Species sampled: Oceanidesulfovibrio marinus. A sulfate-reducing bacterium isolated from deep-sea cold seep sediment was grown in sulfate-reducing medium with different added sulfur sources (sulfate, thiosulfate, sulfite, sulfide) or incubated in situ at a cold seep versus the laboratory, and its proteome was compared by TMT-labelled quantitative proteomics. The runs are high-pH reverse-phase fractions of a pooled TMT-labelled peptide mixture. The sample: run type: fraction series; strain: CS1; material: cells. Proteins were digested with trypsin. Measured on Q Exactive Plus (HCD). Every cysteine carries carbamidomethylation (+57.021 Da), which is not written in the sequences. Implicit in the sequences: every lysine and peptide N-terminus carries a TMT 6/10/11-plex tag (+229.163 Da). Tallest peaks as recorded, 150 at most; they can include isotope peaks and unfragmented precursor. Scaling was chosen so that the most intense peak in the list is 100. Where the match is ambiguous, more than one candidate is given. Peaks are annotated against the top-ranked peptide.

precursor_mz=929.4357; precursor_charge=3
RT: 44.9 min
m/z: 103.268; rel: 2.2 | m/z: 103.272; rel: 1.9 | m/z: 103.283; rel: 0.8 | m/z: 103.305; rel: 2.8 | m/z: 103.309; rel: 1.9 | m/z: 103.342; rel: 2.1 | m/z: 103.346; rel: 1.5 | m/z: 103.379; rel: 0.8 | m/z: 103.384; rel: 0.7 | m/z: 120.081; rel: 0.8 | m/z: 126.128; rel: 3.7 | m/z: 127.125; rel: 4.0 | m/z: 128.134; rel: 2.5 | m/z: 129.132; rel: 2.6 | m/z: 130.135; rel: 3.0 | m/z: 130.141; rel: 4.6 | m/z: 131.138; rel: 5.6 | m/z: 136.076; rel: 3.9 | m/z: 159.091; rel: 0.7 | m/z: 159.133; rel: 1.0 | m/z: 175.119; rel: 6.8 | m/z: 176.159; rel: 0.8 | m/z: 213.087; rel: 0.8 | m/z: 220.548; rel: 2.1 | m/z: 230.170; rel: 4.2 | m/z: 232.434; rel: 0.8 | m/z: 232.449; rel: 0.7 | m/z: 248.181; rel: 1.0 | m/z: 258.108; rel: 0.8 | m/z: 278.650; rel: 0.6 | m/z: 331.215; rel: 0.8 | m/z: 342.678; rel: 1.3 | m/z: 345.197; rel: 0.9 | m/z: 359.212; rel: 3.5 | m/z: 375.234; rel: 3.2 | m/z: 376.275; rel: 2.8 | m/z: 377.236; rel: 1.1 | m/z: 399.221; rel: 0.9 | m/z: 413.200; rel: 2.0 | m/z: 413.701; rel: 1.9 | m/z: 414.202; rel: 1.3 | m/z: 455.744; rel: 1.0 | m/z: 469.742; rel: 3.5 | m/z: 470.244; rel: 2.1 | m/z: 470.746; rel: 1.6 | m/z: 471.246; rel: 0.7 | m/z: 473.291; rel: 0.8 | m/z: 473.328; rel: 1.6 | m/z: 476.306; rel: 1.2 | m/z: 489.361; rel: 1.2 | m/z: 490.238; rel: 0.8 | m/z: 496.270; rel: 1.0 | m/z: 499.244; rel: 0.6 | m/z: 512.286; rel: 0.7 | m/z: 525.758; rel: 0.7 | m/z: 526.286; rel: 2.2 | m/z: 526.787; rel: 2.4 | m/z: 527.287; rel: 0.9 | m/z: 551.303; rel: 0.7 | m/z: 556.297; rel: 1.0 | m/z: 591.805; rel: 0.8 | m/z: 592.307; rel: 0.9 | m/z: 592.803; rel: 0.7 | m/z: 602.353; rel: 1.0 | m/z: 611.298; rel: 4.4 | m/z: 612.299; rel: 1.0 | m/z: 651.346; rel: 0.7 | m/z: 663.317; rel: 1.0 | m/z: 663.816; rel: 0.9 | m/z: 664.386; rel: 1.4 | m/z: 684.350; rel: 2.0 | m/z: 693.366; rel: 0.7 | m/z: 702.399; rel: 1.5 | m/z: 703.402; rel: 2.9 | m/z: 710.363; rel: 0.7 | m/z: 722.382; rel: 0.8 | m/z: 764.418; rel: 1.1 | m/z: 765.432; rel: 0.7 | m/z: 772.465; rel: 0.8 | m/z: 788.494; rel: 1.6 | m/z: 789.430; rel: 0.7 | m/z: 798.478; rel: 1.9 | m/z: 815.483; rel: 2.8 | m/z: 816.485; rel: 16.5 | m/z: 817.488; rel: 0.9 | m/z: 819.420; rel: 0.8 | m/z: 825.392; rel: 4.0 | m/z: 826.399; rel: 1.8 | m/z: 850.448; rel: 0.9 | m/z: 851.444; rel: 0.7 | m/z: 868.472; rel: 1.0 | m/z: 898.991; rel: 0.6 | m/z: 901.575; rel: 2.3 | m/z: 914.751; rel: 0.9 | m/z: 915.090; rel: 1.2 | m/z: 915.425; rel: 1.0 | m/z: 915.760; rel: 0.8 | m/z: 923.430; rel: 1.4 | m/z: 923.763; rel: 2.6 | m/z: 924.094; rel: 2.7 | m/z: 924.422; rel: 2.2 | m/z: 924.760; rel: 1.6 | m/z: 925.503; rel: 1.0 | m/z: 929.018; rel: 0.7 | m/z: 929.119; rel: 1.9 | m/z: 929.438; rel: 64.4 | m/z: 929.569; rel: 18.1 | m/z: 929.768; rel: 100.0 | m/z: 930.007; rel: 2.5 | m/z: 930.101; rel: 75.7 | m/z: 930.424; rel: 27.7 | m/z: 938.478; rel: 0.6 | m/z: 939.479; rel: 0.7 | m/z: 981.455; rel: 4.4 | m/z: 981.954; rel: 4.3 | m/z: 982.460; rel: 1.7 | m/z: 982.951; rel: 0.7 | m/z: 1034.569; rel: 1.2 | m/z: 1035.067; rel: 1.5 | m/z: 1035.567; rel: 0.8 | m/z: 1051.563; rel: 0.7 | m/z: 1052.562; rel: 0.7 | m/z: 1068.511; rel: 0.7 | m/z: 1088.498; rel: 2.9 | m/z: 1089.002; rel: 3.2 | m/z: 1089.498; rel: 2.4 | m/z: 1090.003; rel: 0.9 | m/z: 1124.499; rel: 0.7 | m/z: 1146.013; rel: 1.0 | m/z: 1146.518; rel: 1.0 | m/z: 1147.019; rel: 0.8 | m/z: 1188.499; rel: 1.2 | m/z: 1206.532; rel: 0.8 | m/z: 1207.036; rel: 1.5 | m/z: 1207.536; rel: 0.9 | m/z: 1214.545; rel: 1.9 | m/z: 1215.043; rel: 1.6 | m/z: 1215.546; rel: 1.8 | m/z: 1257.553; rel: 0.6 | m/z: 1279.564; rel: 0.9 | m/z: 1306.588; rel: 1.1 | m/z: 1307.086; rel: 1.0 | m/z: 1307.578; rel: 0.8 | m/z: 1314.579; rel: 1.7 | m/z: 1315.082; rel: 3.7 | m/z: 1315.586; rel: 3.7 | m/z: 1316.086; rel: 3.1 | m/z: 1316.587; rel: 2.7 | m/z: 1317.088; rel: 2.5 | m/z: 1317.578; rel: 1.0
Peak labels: -
Ranked matches: not identified